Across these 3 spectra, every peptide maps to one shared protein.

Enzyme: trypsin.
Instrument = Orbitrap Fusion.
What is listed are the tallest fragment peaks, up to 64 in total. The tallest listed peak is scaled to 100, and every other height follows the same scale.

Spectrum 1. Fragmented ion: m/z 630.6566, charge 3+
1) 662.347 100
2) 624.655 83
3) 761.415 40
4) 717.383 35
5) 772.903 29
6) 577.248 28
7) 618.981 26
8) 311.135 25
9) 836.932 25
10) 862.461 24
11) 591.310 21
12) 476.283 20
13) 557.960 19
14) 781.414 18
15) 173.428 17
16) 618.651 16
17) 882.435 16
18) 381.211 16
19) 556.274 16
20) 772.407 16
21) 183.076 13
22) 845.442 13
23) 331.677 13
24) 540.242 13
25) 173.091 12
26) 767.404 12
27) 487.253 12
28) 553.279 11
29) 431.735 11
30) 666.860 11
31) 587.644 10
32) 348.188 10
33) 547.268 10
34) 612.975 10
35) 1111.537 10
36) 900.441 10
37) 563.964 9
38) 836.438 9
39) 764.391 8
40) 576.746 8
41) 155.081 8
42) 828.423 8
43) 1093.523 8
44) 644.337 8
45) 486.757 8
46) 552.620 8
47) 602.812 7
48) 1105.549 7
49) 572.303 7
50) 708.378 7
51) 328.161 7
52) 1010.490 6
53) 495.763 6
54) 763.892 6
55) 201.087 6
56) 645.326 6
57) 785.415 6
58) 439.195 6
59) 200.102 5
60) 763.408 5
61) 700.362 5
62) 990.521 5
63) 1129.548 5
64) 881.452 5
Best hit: EAQQTKVDQTVADKNSK (prob. 99%)
Ion assignments:
y3: 348.188
y4: 476.283
y5: 591.310
y6: 662.347
y6^2: 331.677
y7: 761.415
y7^2: 381.211
y8: 862.461
y8^2: 431.735
y9: 990.521
y9^2: 495.763
y10: 1105.549
y10^2: 553.279
y11^2: 602.812
y12^2: 666.860
y13^2: 717.383
y14^2: 781.414
y15^2: 845.442
y15^3: 563.964
y16^3: 587.644
b2: 201.087
b7: 785.415
b8: 900.441
b10: 1129.548
y6-H2O: 644.337
y6-NH3: 645.326
y9-H2O^2: 486.757
y9-NH3^2: 487.253
y13-H2O^2: 708.378
y14-H2O^2: 772.407
y14-NH3^2: 772.903
y15-H2O^2: 836.438
y15-NH3^2: 836.932
b2-H2O: 183.076
b3-H2O: 311.135
b4-H2O: 439.195
b5-H2O: 540.242
b7-H2O: 767.404
b8-H2O: 882.435
b9-H2O: 1010.490
b10-H2O: 1111.537
b10-H2O^2: 556.274
a2: 173.091
parent-H2O^3: 624.655
internal-AQ: 200.102
internal-AQQ: 328.161

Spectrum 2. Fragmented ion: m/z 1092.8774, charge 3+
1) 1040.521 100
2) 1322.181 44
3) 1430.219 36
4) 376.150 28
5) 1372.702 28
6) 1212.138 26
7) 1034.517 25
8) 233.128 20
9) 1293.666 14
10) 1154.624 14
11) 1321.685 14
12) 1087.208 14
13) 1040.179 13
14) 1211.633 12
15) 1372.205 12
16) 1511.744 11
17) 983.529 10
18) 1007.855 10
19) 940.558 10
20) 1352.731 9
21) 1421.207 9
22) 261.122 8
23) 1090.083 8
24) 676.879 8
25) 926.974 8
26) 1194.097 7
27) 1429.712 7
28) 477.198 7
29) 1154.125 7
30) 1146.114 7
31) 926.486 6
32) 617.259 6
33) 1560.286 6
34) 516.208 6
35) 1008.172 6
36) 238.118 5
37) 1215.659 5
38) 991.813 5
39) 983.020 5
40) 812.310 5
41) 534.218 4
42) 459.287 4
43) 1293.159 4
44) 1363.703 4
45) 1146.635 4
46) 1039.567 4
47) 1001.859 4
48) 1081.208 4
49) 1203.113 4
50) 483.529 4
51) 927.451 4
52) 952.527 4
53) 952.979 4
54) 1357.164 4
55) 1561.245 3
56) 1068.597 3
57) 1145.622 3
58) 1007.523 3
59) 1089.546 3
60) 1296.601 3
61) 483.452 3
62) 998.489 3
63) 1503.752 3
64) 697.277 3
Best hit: GTPYDTGYDQTLLAEIADHFQPIRDQALK (prob. 99%)
Ion assignments:
y4: 459.287
y8: 940.558
y9: 1068.597
y10: 1215.659
y11: 1352.731
y11^2: 676.879
y16^2: 926.486
y17^2: 983.020
y18^2: 1039.567
y19^2: 1090.083
y20^2: 1154.125
y21^2: 1211.633
y22^2: 1293.159
y23^2: 1321.685
y24^2: 1372.205
y25^2: 1429.712
y27^3: 1040.179
b5: 534.218
y20-NH3^2: 1145.622
y21-NH3^2: 1203.113
y24-NH3^2: 1363.703
y25-NH3^2: 1421.207
b3-H2O: 238.118
b5-H2O: 516.208
b6-H2O: 617.259
parent-NH3^3: 1087.208
internal-PYD: 376.150
internal-TPYD: 477.198
internal-PYDTGY: 697.277
y17^2 13C: 983.529
y20-NH3^2 13C: 1146.114
y20^2 13C: 1154.624
y21^2 13C: 1212.138
y24^2 13C: 1372.702

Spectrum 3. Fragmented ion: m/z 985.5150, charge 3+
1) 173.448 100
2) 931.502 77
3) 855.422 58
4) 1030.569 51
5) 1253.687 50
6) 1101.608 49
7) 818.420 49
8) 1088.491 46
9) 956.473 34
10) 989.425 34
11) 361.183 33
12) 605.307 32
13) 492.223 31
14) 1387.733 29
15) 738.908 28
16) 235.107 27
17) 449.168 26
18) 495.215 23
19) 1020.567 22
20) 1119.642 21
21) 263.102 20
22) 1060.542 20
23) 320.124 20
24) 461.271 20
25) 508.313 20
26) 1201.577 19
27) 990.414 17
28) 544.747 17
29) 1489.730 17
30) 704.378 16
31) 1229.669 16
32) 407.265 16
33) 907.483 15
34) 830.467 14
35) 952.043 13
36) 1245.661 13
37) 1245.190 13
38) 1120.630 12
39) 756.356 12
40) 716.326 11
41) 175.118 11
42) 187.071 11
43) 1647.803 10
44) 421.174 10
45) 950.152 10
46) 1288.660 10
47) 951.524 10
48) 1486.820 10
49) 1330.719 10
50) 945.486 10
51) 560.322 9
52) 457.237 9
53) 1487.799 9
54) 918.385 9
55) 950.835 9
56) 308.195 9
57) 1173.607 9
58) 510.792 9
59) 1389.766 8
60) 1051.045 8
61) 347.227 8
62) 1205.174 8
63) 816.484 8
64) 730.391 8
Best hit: DFGEPPLVTPSSQIVGTQAVLNVIMGER (prob. 99%)
Ion assignments:
y1: 175.118
y3: 361.183
y4: 492.223
y5: 605.307
y6: 704.378
y7: 818.420
y8: 931.502
y9: 1030.569
y10: 1101.608
y11: 1229.669
y12: 1330.719
y13: 1387.733
y14: 1486.820
y23^2: 1205.174
y24^2: 1253.687
b2: 263.102
b3: 320.124
b4: 449.168
b7: 756.356
b8: 855.422
b9: 956.473
y24-NH3^2: 1245.190
a2: 235.107
a4: 421.174
internal-GE: 187.071
internal-PPL: 308.195
internal-PPLV: 407.265
internal-PPLVT: 508.313

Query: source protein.
Conserved carboxylase domain protein (CLOSTASPAR_05435, C0D837, [Clostridium] asparagiforme).

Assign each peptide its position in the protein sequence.
GTPYDTGYDQTLLAEIADHFQPIRDQALK (256-284), DFGEPPLVTPSSQIVGTQAVLNVIMGER (338-365), EAQQTKVDQTVADKNSK (450-466).

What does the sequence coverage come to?
Coverage: 74 of 470 residues, 16%.